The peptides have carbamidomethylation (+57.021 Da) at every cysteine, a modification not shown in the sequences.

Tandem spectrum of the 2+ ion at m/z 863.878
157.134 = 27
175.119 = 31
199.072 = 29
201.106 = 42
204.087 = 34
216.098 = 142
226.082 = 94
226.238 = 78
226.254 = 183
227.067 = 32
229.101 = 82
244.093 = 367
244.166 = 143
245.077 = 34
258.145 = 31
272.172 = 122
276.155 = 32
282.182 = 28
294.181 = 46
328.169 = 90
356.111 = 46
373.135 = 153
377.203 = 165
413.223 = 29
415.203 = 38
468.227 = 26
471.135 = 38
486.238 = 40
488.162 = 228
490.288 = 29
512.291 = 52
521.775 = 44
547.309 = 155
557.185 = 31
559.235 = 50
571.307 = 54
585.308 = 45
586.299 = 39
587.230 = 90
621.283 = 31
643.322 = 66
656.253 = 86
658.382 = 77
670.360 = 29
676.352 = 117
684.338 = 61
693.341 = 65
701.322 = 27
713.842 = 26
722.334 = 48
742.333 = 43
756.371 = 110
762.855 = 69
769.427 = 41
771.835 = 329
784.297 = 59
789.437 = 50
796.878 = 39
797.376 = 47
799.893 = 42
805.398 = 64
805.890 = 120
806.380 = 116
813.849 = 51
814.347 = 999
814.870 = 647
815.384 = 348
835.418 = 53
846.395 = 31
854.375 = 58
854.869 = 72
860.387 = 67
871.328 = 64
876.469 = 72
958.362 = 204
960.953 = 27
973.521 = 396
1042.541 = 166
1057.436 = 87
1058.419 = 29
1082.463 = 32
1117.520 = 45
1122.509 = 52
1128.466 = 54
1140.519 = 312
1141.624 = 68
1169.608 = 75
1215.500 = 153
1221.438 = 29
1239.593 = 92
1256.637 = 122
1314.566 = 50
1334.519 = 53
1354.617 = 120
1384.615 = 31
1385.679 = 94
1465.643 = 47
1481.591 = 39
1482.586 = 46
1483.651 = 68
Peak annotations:
| m/z | ion |
|---|---|
| 973.521 | y9 |
| 244.093 | b2 |
| 1140.519 | y10 |
| 488.162 | b4 |
| 1042.541 | y10-H3PO4 |
| 377.203 | y3 |
| 547.309 | y5 |
| 373.135 | b3 |
| 216.098 | a2 |
| 1256.637 | y12-H3PO4 |
| 1354.617 | y12 |
| 676.352 | y6 |
| 226.082 | b2-H2O |
| 1385.679 | y13-H3PO4 |
| 1239.593 | y11 |
| 587.230 | b5 |
| 656.253 | b6-H3PO4 |
| 876.469 | y8 |
| 854.869 | p-H2O++ |
| 1483.651 | y13 |
| 693.341 | y13-H3PO4++ |
| 571.307 | y11-H3PO4++ |
| 1122.509 | y10-H2O |
| 789.437 | y7 |
| 559.235 | a5 |
| 1465.643 | y13-H2O |
| 356.111 | b3-NH3 |
| 521.775 | y10-H3PO4++ |
| 742.333 | y13++ |
| 471.135 | b4-NH3 |
| 245.077 | internal-ED |
| 1082.463 | b10-H3PO4 |
| 227.067 | b2-NH3 |
| 276.155 | y2 |
| 258.145 | y2-H2O |
| 490.288 | y4 |
Assignment: NEEDVS(+79.97)PSLEGLTEK (very strong, 99%)
Modifications: phosphorylation on S6; Molecular formula: C68H112N17O33P; Monoisotopic mass: 1725.7346 Da; Cleavages seen: 12 of 14; Source protein: Probable steroid-binding protein 3 (MP3, Q9SK39); Species: Arabidopsis thaliana

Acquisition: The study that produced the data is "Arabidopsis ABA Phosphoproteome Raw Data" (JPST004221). The sample material stems from Arabidopsis thaliana. Sample conditions: strain: Col-0; genotype: wild type; material: root; treatment: abscisic acid (ABA); dose: 50 µM; time: 0 min; extract: phosphopeptide enrichment (HAMMOC). Protease: trypsin. The instrument in this experiment was Q Exactive; ions were fragmented by HCD.